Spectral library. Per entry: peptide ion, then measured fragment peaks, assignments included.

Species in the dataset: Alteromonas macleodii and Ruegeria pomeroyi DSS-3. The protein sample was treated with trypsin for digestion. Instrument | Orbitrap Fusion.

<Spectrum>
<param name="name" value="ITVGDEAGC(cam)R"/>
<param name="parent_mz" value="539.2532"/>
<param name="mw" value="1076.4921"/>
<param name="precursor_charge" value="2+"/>
<moz>764.298 863.366 592.250 187.144 964.414 197.128 463.208 215.139 173.128 707.277 392.171 175.119 296.196 201.123 375.144 574.240 272.124 318.123 974.399 152.107 446.181 747.274 157.097 169.133 158.092 183.113 218.059 302.098 946.403 335.149 575.234 373.131 746.289 251.175 245.076 173.055 846.336 209.103 258.145 432.188 920.387 690.252 212.103 793.440 373.174 175.091 402.284 316.113 217.082 401.167 465.206 201.087 948.429 709.271 289.096 155.118 472.207 792.438 689.260</moz>
<relInt>100 79 40 40 33 31 30 28 26 18 12 12 8 8 6 5 4 4 4 4 4 3 3 3 3 3 3 3 2 2 2 2 2 2 2 2 2 2 2 2 2 2 1 1 1 1 1 1 1 1 1 1 1 1 1 1 1 1 1</relInt>
<label>"y(7)" "y(8)" "y(5)" "a(2)" "y(9)" "b(2)-18" "y(4)" "b(2)" "internal TV-28" "y(6)" "y(3)" "y(1)" "b(3)-18" "internal TV" "y(3)-17" "y(5)-18" "internal VGD" "y(2)-17" "" "" "y(4)-17" "y(7)-17" "internal VG" "" "y(1)-17" "internal TV-18" "internal GC(cam)" "internal GDE" "y(9)-18" "y(2)" "" "" "y(7)-18" "" "internal DE" "internal GD" "y(8)-17" "" "internal TVG" "y(8)^2" "" "y(6)-17" "" "" "internal TVGD" "" "" "internal DEA" "internal DE-28" "internal VGDE" "" "internal EA" "" "" "internal AGC(cam)" "" "" "" "y(6)-18"</label>
</Spectrum>
Posterior probability: 99%